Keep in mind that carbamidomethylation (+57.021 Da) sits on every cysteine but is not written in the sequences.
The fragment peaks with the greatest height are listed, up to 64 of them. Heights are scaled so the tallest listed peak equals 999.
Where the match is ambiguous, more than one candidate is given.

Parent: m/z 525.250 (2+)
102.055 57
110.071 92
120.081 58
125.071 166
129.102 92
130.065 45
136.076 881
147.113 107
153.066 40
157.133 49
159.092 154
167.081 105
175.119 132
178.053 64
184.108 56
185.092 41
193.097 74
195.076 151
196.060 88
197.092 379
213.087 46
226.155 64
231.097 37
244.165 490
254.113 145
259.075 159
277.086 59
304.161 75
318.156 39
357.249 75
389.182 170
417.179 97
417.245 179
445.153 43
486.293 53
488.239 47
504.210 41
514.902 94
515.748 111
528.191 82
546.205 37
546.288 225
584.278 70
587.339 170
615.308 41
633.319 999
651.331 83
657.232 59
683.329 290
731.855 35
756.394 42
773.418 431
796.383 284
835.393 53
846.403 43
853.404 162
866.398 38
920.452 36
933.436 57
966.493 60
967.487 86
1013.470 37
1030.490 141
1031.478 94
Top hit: VN(-17.03)GYSEIER (confidence 0.75); something else (confidence 0.25)
Neutral mass: 1048.485 Da
Assigned peaks: immonium E at 102.055, immonium Y at 136.076, y1 at 175.119, b2 at 197.092, b3 at 254.113, y2 at 304.161, a4 at 389.182, b4 at 417.179, y3 at 417.245, b5 at 504.210, y4 at 546.288, y5-H2O at 615.308, y5 at 633.319, y6 at 796.383, y7-H2O at 835.393, y7 at 853.404

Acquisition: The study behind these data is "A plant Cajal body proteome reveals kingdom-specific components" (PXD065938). The sample was taken from Nicotiana benthamiana. The sample: material: leaf nuclear fractions and isolated Cajal bodies; extract: fluorescence-activated sorted nuclei and particles, crosslink reversed; method: label-free, Orbitrap Exploris 480, top20 HCD; pooled peak list. The peptides come from proteins digested with trypsin. Fragments with a clear isotope pattern were recalculated as singly charged ions.